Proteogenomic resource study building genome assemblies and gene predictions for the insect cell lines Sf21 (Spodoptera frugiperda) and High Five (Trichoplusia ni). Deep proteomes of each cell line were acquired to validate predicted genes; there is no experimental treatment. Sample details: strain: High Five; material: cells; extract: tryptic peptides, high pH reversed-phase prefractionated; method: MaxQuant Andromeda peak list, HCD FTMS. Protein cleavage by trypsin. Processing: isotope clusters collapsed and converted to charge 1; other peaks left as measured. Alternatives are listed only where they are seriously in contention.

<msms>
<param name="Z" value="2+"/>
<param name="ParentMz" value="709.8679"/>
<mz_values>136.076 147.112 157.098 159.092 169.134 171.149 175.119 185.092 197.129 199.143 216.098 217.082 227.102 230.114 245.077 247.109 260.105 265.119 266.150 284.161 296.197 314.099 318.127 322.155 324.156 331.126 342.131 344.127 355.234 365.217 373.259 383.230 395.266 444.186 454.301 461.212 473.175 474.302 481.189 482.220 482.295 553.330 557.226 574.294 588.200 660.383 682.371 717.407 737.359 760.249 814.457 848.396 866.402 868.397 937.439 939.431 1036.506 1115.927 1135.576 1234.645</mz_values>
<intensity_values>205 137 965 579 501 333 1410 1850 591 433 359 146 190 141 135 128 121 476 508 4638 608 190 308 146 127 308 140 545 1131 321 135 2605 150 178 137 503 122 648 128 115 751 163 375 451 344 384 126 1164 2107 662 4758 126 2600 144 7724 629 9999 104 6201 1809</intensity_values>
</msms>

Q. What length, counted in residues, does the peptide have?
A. A total of 13 residues.

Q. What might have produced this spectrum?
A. SPVVVAEYLNGDR
ID confidence: 99%

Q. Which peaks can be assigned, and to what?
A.
Y immonium 136.08
a2 157.10
internal PV-CO 169.13
internal VV-CO 171.15
y1 175.12
b2 185.09
internal PV 197.13
internal VV 199.14
b3-H2O 266.15
b3 284.16
internal PVV 296.20
a4 355.23
b4-H2O 365.22
b4 383.23
internal PVVV 395.27
y4-NH3 444.19
a5 454.30
y4 461.21
b5 482.30
b6 553.33
y5 574.29
b7 682.37
y6 737.36
y7-H2O 848.40
y7 866.40
y8 937.44
y9 1036.51
y10 1135.58
y11 1234.65

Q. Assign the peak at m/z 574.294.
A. The signal at m/z 574.294 is annotated y5: the last 5 residues (LNGDR), charge 1+.

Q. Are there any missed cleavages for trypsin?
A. No missed sites.

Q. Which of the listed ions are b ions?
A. b2, b3, b4, b5, b6 and b7.